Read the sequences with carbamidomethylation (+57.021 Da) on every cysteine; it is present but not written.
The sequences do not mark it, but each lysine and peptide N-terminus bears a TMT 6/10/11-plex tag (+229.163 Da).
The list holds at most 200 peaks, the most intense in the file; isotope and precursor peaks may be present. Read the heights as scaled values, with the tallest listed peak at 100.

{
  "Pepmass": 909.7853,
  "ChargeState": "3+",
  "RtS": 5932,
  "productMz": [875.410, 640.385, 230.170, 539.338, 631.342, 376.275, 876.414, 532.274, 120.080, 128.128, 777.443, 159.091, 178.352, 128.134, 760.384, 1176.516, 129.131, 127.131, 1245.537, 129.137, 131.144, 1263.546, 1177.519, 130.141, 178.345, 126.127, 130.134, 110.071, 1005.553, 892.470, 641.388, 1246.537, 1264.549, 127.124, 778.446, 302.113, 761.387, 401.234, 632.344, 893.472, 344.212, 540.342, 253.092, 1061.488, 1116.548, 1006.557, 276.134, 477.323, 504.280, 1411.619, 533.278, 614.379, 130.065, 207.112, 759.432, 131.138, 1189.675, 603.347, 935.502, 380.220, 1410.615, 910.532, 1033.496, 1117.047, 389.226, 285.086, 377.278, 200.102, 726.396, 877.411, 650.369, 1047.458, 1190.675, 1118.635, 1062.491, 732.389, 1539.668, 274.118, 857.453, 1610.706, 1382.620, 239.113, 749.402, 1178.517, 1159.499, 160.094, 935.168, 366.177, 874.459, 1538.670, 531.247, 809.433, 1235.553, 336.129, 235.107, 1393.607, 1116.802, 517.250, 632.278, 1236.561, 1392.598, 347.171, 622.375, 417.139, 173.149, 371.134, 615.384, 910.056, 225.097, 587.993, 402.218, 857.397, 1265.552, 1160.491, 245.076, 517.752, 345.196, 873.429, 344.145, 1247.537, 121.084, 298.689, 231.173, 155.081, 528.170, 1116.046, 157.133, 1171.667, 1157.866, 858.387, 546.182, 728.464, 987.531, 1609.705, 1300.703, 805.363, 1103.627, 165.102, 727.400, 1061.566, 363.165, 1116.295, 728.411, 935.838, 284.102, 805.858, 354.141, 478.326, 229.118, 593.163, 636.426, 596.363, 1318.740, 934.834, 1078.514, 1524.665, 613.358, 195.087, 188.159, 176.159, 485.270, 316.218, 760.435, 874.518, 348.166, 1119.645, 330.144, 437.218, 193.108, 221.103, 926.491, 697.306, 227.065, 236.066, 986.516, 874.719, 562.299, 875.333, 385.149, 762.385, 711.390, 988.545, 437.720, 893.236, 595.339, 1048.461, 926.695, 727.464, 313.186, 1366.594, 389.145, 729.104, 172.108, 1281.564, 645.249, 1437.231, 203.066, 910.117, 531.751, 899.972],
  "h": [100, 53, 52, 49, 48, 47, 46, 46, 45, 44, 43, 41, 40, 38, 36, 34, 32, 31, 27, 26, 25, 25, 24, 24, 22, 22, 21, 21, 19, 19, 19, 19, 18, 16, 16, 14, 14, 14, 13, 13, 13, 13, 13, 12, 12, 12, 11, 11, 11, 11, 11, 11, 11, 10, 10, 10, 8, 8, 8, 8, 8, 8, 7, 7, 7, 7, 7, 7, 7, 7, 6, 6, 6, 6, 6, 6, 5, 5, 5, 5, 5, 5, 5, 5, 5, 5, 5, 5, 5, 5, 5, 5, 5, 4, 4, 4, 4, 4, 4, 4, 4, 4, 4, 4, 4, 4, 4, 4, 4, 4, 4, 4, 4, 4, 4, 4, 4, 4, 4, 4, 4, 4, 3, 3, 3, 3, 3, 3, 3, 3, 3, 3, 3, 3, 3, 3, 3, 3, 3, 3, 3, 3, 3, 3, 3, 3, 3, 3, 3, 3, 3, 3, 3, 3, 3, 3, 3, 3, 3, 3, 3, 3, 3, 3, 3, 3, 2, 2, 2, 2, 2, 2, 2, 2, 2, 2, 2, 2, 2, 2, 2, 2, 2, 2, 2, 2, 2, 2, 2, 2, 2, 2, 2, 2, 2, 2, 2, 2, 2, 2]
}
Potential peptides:
1. NGMVEDWDSFQAILDHTYK (0.99)
PTMs: only the fixed ones; Monoisotopic mass: 2726.3416 Da; Precursor error: -2.8 ppm; Explained intensity: 81%; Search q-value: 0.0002; Precursor neutral mass: 2726.334 Da; Residues the ladder does not order: none
Fragment ions:
ion	m/z
b6	875.410
y3	640.385
tag ion	230.170
y2	539.338
b4	631.342
y1	376.275
b6+i	876.414
b3	532.274
F immonium	120.080
reporter	128.128
y4	777.443
W immonium	159.091
reporter	128.134
b5	760.384
b8	1176.516
reporter	129.131
reporter	127.131
b9-H2O	1245.537
reporter	129.137
reporter	131.144
b9	1263.546
b8+i	1177.519
reporter	130.141
reporter	126.127
reporter	130.134
H immonium	110.071
y6	1005.553
y5	892.470
y3+i	641.388
b9-H2O+i	1246.537
b9+i	1264.549
reporter	127.124
y4+i	778.446
DW internal	302.113
b5+i	761.387
b2	401.234
b4+i	632.344
y5+i	893.472
b1	344.212
y2+i	540.342
DH internal	253.092
b7	1061.488
y6+i	1006.557
FQ internal	276.134
a3	504.280
b10+i	1411.619
b3+i	533.278
SF-CO internal	207.112
y4-H2O	759.432
reporter	131.138
y8	1189.675
a4	603.347
y4-H2O^2	380.220
b10	1410.615
a7	1033.496
y4^2	389.226
y1+i	377.278
QA internal	200.102
b6+2i	877.411
y9-H2O^2	650.369
y8+i	1190.675
y7	1118.635
b7+i	1062.491
a5	732.389
b11+i	1539.668
DW-CO internal	274.118
b12+i	1610.706
a10	1382.620
HT internal	239.113
b8+2i	1178.517
b8-NH3	1159.499
W immonium+i	160.094
LDH internal	366.177
y5-H2O	874.459
b11	1538.670
a9	1235.553
DHT-H2O internal	336.129
SF internal	235.107
b10-H2O+i	1393.607
a9+i	1236.561
b10-H2O	1392.598
FQA internal	347.171
y3-H2O	622.375
DWD internal	417.139
WDS-H2O internal	371.134
DH-CO internal	225.097
b6-H2O	857.397
b9+2i	1265.552
ED internal	245.076
VED internal	344.145
b9-H2O+2i	1247.537
F immonium+i	121.084
tag ion+i	231.173
y8-H2O	1171.667
b6-NH3	858.387
EDWD internal	546.182
b12	1609.705
y9-NH3	1300.703
SFQ internal	363.165
DHT internal	354.141
VE internal	229.118
a1	316.218
y4-H2O+i	760.435
y7+i	1119.645
HT-H2O internal	221.103
ED-H2O internal	227.065
b5+2i	762.385
y8^2	595.339
QAI internal	313.186
WDS internal	389.145
QA-CO internal	172.108
DS internal	203.066
Looks chimeric with: DGPLNM[Oxidation]ILDDGGDLTNLIHTK (3+), giving b2 402.218, y2 477.323, y3 614.379, b5 726.396, y4 727.464, b6 873.429, b7 986.516

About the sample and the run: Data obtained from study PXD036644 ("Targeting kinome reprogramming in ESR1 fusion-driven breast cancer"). Species in the dataset: Homo sapiens and Mus musculus. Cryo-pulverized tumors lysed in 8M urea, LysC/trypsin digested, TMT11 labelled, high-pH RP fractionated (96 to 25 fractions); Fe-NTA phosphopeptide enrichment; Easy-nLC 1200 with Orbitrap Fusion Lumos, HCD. Sample details: material: patient-derived xenograft tumor; clinical group: ER-positive breast cancer; fraction: 04. enzyme=trypsin. The spectra were recorded with HCD fragmentation.